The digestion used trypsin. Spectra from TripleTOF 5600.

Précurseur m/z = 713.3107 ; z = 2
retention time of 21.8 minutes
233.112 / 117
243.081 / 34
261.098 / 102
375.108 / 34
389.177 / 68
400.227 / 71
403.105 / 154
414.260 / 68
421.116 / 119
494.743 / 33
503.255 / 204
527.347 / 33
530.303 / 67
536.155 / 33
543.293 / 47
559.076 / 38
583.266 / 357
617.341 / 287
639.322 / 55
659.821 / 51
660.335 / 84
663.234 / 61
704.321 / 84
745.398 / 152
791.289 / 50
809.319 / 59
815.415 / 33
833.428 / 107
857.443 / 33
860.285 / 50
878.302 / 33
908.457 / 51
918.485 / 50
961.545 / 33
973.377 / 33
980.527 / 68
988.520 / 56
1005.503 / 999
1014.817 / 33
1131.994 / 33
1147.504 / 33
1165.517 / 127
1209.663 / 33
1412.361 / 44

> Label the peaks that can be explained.
mz,ion
243.081,b2-H2O
261.098,b2
389.177,PYQ internal
403.105,b3-H2O
421.116,b3
494.743,y8-NH3 2+
503.255,y8 2+
530.303,y4
583.266,y9 2+
617.341,y5
663.234,b5-H2O
704.321,p-H2O 2+
745.398,y6
791.289,b6-H2O
809.319,b6
878.302,b7-H2O
908.457,y7
988.520,y8-NH3
1005.503,y8
1147.504,y9-H2O
1165.517,y9

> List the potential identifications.
EMC(+57.02)PYQSLNQR (high)

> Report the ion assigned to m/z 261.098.
That's b2 at m/z 261.098, in other words the first 2 residues (EM), charge 1+.

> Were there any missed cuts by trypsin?
It has none.

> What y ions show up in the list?
y4, y5, y6, y7, y8 and y9.

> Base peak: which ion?
Identity of m/z 1005.503: y8 - the last 8 residues (PYQSLNQR), charge 1+.